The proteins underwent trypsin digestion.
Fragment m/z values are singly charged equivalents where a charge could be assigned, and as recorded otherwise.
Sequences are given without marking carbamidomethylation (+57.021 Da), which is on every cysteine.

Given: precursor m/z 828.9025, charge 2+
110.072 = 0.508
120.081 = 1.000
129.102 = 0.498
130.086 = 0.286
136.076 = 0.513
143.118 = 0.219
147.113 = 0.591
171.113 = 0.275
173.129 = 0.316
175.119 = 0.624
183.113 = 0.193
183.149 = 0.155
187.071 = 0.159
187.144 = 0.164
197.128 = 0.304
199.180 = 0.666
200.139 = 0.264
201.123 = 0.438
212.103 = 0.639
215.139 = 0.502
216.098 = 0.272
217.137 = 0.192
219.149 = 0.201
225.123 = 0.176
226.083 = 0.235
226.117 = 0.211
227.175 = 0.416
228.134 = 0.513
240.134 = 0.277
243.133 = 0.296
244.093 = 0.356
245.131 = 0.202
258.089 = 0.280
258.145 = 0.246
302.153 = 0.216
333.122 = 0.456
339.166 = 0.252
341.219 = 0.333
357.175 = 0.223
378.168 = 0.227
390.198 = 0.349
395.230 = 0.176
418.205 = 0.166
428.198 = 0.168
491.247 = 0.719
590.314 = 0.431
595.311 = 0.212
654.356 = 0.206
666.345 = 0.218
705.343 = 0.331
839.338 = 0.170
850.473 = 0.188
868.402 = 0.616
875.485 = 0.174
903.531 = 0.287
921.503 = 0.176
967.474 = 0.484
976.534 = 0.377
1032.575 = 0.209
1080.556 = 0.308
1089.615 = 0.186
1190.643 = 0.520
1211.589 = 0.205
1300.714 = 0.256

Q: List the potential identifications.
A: GSMGIMLVYDVTNEK [very strong]

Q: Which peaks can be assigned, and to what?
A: 129.10 -> y1-H2O, 130.09 -> y1-NH3, 136.08 -> immonium Y, 147.11 -> y1, 258.09 -> b3-H2O, 258.15 -> y2-H2O, 302.15 -> internal MGI, 333.12 -> b4, 378.17 -> internal VYD, 390.20 -> y3, 428.20 -> b5-H2O, 491.25 -> y4, 590.31 -> y5, 705.34 -> y6, 868.40 -> y7, 967.47 -> y8, 1080.56 -> y9, 1211.59 -> y10

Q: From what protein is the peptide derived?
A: Ras-related protein Rab-8A (LOC118275344, A0A2H1V4E6, Spodoptera frugiperda), residues 80 to 94 (not unique: other genes encoding it, 1).

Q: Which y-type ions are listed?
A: y1, y3, y4, y5, y6, y7, y8, y9 and y10.

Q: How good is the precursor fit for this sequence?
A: With a calculated m/z of 828.9022, the error comes to +0.3 ppm.